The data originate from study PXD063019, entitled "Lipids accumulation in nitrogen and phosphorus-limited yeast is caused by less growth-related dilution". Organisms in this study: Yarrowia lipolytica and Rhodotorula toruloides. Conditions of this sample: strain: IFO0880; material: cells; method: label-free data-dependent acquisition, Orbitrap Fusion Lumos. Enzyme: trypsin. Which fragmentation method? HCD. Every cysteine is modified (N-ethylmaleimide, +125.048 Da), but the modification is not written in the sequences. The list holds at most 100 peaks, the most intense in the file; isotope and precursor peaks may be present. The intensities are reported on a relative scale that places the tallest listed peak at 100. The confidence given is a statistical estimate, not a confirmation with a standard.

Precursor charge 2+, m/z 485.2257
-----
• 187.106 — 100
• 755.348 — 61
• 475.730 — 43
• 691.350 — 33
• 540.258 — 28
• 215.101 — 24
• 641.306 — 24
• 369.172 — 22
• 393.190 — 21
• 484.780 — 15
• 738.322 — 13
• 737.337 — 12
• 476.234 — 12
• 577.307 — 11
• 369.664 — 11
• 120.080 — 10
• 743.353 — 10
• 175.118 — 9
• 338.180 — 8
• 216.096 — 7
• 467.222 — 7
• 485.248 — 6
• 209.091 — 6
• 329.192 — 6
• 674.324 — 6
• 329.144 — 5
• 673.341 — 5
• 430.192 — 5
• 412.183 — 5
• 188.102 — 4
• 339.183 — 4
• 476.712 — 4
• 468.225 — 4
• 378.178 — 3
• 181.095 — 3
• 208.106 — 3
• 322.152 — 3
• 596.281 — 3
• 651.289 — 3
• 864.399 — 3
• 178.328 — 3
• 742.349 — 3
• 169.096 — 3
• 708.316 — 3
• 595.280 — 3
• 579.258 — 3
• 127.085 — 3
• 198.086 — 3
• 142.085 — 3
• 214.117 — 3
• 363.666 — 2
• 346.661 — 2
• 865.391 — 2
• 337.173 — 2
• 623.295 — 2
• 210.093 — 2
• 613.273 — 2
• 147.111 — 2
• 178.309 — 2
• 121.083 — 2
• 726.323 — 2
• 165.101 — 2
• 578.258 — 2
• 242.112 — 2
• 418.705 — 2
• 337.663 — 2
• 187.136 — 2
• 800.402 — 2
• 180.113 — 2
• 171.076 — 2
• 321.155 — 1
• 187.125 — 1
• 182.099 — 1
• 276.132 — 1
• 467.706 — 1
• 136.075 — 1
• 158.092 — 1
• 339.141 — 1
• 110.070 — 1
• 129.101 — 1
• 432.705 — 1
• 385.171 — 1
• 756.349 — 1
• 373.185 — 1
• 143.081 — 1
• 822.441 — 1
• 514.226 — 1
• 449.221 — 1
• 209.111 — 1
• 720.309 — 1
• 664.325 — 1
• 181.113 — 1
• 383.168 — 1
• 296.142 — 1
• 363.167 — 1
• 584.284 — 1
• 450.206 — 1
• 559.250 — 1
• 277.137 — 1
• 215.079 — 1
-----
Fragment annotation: y1 +R (175.118), y2 +M(ox) (322.152), y3 +A (393.190), y4 +F (540.258), y5 +T (641.306), y5^2+ (321.155), y6 +N (755.348), y6^2+ (378.178), b2 +DV (215.101), b3 +N (329.144), b4 +T (430.192), y1-NH3 (158.092), y3-CH4SO (329.192), y5-CH4SO (577.307), y5-H2O (623.295), y6-CH4SO (691.350), y6-H2O (737.337), y6-NH3 (738.322), y6-H2O^2+ (369.172), y6-NH3^2+ (369.664), y7-H2O^2+ (418.705), b4-H2O (412.183), b5-H2O (559.250), a2 (187.106), precursor-NH3^2+ (476.712), internal NT-CO (188.102), internal NT-H2O (198.086), internal VN (214.117), internal NT (216.096), internal NTF (363.167), imm. F (120.080), imm. F M+1 (121.083), y6 M+1 (756.349)
What it could be:
  DVNTFAM(ox)R 99%
Mods: oxidation on M7
Formula: C40H64N12O14S
Share of listed intensity explained: 66%
Cleavages seen: 6 of 7
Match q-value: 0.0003
Order not shown by the fragments: D1-V2